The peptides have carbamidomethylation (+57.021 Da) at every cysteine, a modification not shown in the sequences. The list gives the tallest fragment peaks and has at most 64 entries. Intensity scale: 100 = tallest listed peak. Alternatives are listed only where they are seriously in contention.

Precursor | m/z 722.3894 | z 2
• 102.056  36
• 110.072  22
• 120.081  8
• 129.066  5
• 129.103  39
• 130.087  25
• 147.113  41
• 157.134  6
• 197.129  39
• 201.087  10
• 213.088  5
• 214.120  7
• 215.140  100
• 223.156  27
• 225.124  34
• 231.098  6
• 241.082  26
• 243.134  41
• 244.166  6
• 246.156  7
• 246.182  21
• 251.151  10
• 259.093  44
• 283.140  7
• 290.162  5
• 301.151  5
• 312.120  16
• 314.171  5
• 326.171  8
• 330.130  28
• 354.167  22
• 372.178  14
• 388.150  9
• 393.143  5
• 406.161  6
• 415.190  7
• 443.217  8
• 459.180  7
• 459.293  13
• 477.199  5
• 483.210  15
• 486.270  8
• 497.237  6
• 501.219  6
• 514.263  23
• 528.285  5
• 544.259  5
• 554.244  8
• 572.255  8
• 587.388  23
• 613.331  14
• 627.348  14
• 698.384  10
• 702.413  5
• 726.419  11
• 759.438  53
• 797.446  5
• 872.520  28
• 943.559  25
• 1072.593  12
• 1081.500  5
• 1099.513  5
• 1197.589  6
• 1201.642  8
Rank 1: ELEEAIGDKNVVK, probability 0.99
Mods: none | Formula: C62H106N16O23 | Theoretical neutral mass: 1442.7617 Da | Precursor error: +1.8 ppm | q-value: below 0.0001 | From protein: Phenylalanine--tRNA ligase alpha subunit (NCU05095, Q1K5N8) | Protein positions: 99-111
Labelled peaks:
• 102.056  36 a1
• 110.072  22 unknown
• 120.081  8 unknown
• 129.066  5 unknown
• 129.103  39 y1-H2O
• 130.087  25 y1-NH3
• 147.113  41 y1
• 157.134  6 unknown
• 197.129  39 unknown
• 201.087  10 internal-EA
• 213.088  5 unknown
• 214.120  7 internal-NV
• 215.140  100 a2
• 223.156  27 unknown
• 225.124  34 b2-H2O
• 231.098  6 internal-EE-CO
• 241.082  26 internal-EE-H2O
• 243.134  41 b2
• 244.166  6 unknown
• 246.156  7 unknown
• 246.182  21 y2
• 251.151  10 unknown
• 259.093  44 internal-EE
• 283.140  7 unknown
• 290.162  5 unknown
• 301.151  5 internal-GDK
• 312.120  16 internal-EEA-H2O
• 314.171  5 internal-EAI
• 326.171  8 unknown
• 330.130  28 internal-EEA
• 354.167  22 b3-H2O
• 372.178  14 b3
• 388.150  9 unknown
• 393.143  5 unknown
• 406.161  6 unknown
• 415.190  7 unknown
• 443.217  8 internal-LEEA
• 459.180  7 unknown
• 459.293  13 y4
• 477.199  5 unknown
• 483.210  15 b4-H2O
• 486.270  8 unknown
• 497.237  6 unknown
• 501.219  6 b4
• 514.263  23 unknown
• 528.285  5 y10-NH3 2+
• 544.259  5 a5
• 554.244  8 b5-H2O
• 572.255  8 b5
• 587.388  23 y5
• 613.331  14 unknown
• 627.348  14 unknown
• 698.384  10 unknown
• 702.413  5 y6
• 726.419  11 unknown
• 759.438  53 y7
• 797.446  5 unknown
• 872.520  28 y8
• 943.559  25 y9
• 1072.593  12 y10
• 1081.500  5 unknown
• 1099.513  5 unknown
• 1197.589  6 unknown
• 1201.642  8 y11

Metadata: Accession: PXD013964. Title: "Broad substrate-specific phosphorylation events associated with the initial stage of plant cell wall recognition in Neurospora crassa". The sample was obtained from Neurospora crassa. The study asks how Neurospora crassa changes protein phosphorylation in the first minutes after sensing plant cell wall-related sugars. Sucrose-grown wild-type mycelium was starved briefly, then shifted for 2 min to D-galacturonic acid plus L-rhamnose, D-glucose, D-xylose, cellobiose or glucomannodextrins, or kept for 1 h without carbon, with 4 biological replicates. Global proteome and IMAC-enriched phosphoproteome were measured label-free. enzyme=trypsin. The instrument used was Q Exactive.